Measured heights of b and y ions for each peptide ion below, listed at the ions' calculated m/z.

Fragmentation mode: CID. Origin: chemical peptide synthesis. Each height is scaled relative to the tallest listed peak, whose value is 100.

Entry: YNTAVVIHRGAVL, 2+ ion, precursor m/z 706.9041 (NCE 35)
278.114	8	b2
379.161	6	b3
432.774	10	y8²⁺
450.198	6	b4
482.309	3	y9²⁺
515.330	24	y5
517.827	5	y10²⁺
527.793	5	b9²⁺
549.267	10	b5
556.304	7	b10²⁺
568.351	15	y11²⁺
591.823	72	b11²⁺
625.372	7	y12²⁺
641.357	100	b12²⁺
648.335	7	b6
652.389	49	y6
761.419	4	b7
765.473	57	y7
864.541	81	y8
898.478	12	b8
963.610	36	y9
1034.647	13	y10
1054.579	6	b9
1135.695	8	y11
1182.638	2	b11

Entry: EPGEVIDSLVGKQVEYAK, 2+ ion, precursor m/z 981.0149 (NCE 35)
381.213	14	y3
510.256	10	y4
511.287	2	y9²⁺
512.235	3	b5
609.324	10	y5
611.346	10	y11²⁺
612.827	3	b12²⁺
625.319	5	b6
668.859	2	y12²⁺
725.401	11	y13²⁺
726.391	5	b14²⁺
737.383	14	y6
740.346	9	b7
774.935	23	y14²⁺
790.912	8	b15²⁺
827.378	3	b8
839.457	4	y15²⁺
865.478	8	y7
867.967	74	y16²⁺
872.444	3	b16²⁺
907.962	9	b17²⁺
916.494	100	y17²⁺
922.499	70	y8
940.462	12	b9
1021.568	38	y9
1039.531	13	b10
1096.552	2	b11
1134.652	9	y10
1221.684	57	y11
1224.647	3	b12
1336.711	37	y12
1352.706	2	b13
1449.795	22	y13
1451.774	8	b14
1548.863	4	y14
1580.817	7	b15
1743.880	3	b16
1814.917	4	b17

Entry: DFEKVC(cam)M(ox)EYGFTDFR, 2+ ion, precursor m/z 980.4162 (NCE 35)
322.187	58	y2
392.145	8	b3
437.214	6	y3
520.240	11	b4
538.262	11	y4
591.250	3	y9²⁺
619.309	39	b5
685.330	8	y5
742.352	44	y6
779.339	8	b6
784.847	53	y12²⁺
849.369	22	y13²⁺
893.360	3	b14²⁺
905.415	44	y7
922.903	100	y14²⁺
926.375	8	b7
1034.458	17	y8
1055.417	14	b8
1181.493	17	y9
1218.481	17	b9
1275.502	6	b10
1341.524	83	y10
1422.570	11	b11
1440.592	47	y11
1523.618	8	b12
1568.687	3	y12
1638.645	67	b13
1785.714	3	b14

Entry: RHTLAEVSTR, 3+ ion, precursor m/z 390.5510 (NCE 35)
147.587	2	b2²⁺
175.119	5	y1
182.103	1	y3²⁺
198.111	7	b3²⁺
231.637	22	y4²⁺
254.653	42	b4²⁺
276.167	13	y2
290.172	51	b5²⁺
294.167	14	b2
296.158	3	y5²⁺
331.677	18	y6²⁺
354.693	100	b6²⁺
363.199	89	y3
395.215	17	b3
404.227	34	b7²⁺
438.743	8	y8²⁺
447.743	6	b8²⁺
462.267	71	y4
498.267	1	b9²⁺
508.299	33	b4
579.336	18	b5
591.310	40	y5
662.347	50	y6
708.379	22	b6
775.431	2	y7

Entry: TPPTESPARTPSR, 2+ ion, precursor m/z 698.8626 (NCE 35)
359.204	7	y3
436.241	47	y8²⁺
460.251	13	y4
526.251	13	b5
551.286	13	y10²⁺
599.812	100	y11²⁺
648.339	47	y12²⁺
784.442	7	y7
871.474	27	y8
937.474	7	b9
1222.606	7	b12